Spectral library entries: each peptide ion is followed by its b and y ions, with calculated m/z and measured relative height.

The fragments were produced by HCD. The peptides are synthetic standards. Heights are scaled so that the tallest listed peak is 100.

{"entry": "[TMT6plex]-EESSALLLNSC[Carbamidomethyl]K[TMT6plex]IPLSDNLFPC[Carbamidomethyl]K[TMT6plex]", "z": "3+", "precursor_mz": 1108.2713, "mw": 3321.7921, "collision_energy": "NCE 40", "m_z": [359.2128, 376.2757, 488.2554, 536.3064, 575.2874, 605.3104, 633.3591, 662.3195, 733.3566, 780.4276, 846.4406, 893.5116, 895.9897, 945.5498, 952.5318, 959.5247, 1007.5546, 1057.6002, 1072.6088, 1122.5815, 1158.6296, 1186.6517, 1209.6135, 1215.6511, 1273.6837, 1419.7504, 1433.7144, 1790.9723], "height": [15, 25, 17, 9, 10, 3, 100, 16, 37, 22, 44, 4, 20, 7, 10, 29, 8, 2, 15, 2, 5, 7, 3, 3, 3, 9, 3, 1], "assignment": ["b1", "y1", "b2", "y2", "b3", "y8²⁺", "y3", "b4", "b5", "y4", "b6", "y5", "b12²⁺", "y12²⁺", "b13²⁺", "b7", "y6", "b15²⁺", "b8", "y7", "b17²⁺", "b9", "y8", "b18²⁺", "b10", "y10", "b11", "b12"]}

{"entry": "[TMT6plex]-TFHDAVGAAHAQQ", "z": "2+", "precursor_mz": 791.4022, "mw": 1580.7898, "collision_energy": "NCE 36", "m_z": [147.0764, 275.1350, 331.2179, 346.1721, 450.7425, 478.2863, 479.2532, 483.2310, 484.2332, 514.7718, 550.2903, 554.2681, 615.3452, 618.8198, 654.3383, 682.3267, 718.3676, 730.3721, 781.3951, 801.4092, 852.4323, 900.4777, 957.4991, 967.4592, 1028.5363, 1099.5734, 1236.6323, 1251.5865], "height": [21, 8, 18, 3, 30, 22, 100, 25, 5, 88, 44, 9, 17, 58, 31, 9, 16, 73, 3, 40, 5, 34, 31, 3, 60, 88, 7, 3], "assignment": ["y1", "y2", "b1", "y3", "b6²⁺", "b2", "b7²⁺", "y4", "y10²⁺", "b8²⁺", "b9²⁺", "y5", "b3", "b10²⁺", "b11²⁺", "y7", "b12²⁺", "b4", "y8", "b5", "y9", "b6", "b7", "y10", "b8", "b9", "b10", "y12"]}

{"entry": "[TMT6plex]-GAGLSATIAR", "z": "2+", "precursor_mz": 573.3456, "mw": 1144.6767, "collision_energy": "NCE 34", "m_z": [175.1190, 246.1561, 287.1917, 358.2288, 359.2401, 415.2502, 460.2878, 528.3343, 615.3663, 618.3569, 686.4034, 731.4410, 787.4511, 788.4625, 859.4996, 900.5352, 971.5723], "height": [100, 20, 16, 13, 3, 11, 4, 21, 24, 15, 32, 3, 83, 40, 13, 40, 39], "assignment": ["y1", "y2", "b1", "b2", "y3", "b3", "y4", "b4", "b5", "y6", "b6", "y7", "b7", "y8", "y9", "b8", "b9"]}

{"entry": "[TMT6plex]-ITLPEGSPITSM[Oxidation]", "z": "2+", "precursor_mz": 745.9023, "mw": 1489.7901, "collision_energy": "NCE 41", "m_z": [166.0532, 253.0853, 343.2543, 354.1329, 444.3019, 557.3860, 783.4814, 840.5028, 927.5349, 1047.5027, 1137.6716], "height": [64, 41, 33, 9, 64, 100, 19, 26, 52, 3, 3], "assignment": ["y1", "y2", "b1", "y3", "b2", "b3", "b5", "b6", "b7", "y10", "b9"]}